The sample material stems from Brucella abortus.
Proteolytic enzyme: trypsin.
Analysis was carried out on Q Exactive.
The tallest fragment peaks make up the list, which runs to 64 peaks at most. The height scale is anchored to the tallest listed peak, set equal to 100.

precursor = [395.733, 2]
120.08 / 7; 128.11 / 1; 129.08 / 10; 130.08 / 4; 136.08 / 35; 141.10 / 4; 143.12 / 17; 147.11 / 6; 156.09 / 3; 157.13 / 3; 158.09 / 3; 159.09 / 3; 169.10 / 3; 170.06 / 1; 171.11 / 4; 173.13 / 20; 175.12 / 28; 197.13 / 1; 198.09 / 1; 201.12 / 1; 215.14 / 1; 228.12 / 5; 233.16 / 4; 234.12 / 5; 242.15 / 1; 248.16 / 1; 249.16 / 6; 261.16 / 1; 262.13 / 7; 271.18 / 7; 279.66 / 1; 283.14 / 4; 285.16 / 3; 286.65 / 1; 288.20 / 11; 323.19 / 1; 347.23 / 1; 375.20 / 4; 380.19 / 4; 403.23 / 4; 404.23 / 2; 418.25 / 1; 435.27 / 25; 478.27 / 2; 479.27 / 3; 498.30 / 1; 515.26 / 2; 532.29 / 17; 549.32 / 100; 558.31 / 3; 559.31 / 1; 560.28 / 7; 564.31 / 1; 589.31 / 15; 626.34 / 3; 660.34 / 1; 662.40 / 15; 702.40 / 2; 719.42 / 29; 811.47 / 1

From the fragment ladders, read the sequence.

From precursor m/z 395.733 and charge 2+, the neutral mass comes to 789.451 Da.

y ladder from the C-terminus, baseline water + proton = 19.018:
y1 175.12: +156.10 = R
y2 288.20: +113.08 = L/I
y3 435.27: +147.07 = F
y4 549.32: +114.05 = N
y5 662.40: +113.08 = L/I
y6 719.42: +57.02 = G
Spacing between the final y ion and MH+: 71.04 = A

Peptide: AGINFIR | calculated mass: 789.450 Da. These steps cannot tell L from I.

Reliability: 99%
Fragment ions:
m/z 120.08: imm(F)
m/z 143.12: int. GI-CO
m/z 158.09: y1-NH3+
m/z 171.11: int. GI
m/z 175.12: y1+
m/z 233.16: int. FI-CO
m/z 242.15: b3+
m/z 261.16: int. FI
m/z 271.18: y2-NH3+
m/z 285.16: int. GIN
m/z 288.20: y2+
m/z 323.19: y5-NH3++
m/z 375.20: int. INF
m/z 418.25: y3-NH3+
m/z 435.27: y3+
m/z 532.29: y4-NH3+
m/z 549.32: y4+
m/z 662.40: y5+
m/z 702.40: y6-NH3+
m/z 719.42: y6+